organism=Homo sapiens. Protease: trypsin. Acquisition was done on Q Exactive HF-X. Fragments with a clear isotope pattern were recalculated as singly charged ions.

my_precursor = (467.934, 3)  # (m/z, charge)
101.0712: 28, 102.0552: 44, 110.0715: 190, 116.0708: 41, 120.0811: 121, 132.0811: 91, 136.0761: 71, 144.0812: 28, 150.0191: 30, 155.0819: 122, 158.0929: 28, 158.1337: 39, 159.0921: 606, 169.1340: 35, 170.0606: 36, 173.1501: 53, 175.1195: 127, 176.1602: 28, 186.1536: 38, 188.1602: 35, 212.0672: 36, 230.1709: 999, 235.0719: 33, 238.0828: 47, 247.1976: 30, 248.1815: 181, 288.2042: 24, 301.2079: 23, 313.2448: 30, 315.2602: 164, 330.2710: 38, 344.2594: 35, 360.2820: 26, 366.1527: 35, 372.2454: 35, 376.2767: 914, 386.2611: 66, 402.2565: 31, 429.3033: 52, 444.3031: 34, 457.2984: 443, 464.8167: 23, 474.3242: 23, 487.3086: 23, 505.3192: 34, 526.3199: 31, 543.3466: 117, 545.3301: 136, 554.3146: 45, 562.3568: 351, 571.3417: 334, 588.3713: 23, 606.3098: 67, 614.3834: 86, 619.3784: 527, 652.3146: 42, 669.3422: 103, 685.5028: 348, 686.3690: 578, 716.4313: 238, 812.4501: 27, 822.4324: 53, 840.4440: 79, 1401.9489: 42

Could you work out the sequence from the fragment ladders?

Neutral precursor mass: 1400.780 Da, from m/z 467.934 at charge 3+.

y fragments, read from the C-terminus, starting with one water and one proton (19.018):
y1 376.2767: +357.2589 = K(+229.16)
y2 562.3568: +186.0801 = W
y3 619.3784: +57.0216 = G
y4 716.4313: +97.0529 = P
How far from the last y ion to MH+? 685.36 = an open gap

Take a proton (1.007) as the start and read the b series from the N-terminus:
b2 457.2984: +456.2911 = a gap, perhaps A + R, or L/I + N, or Q + V, after taking off the terminal +229.16
b3 571.3417: +114.0433 = N
b4 686.3690: +115.0273 = D
b6 840.4440: +154.0750 = a gap, perhaps G + P
Last b -> MH+ - H2O (whole peptide): 543.33 = a gap, perhaps K(+229.16) + W

What the steps support is <gap 456.2911>NDPGWK[TMT6plex]; they leave the rest open.

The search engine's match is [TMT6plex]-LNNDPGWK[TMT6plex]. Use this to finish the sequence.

The gap of 456.2911 is [TMT6plex]-LN, calculated 456.290.
The peptide's calculated mass is 1400.782 Da.

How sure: 99%
Ion assignments: y1 = 376.2767 | y2 = 562.3568 | y3 = 619.3784 | y4 = 716.4313 | b2 = 457.2984 | b3 = 571.3417 | b4 = 686.3690 | b6 = 840.4440 | y2-17 = 545.3301 | b3-17 = 554.3146 | b4-17 = 669.3422 | b6-18 = 822.4324 | a1 = 315.2602 | a2 = 429.3033 | a3 = 543.3466 | a6 = 812.4501 | internal PG = 155.0819 | immonium W = 159.0921 | tag ion = 230.1709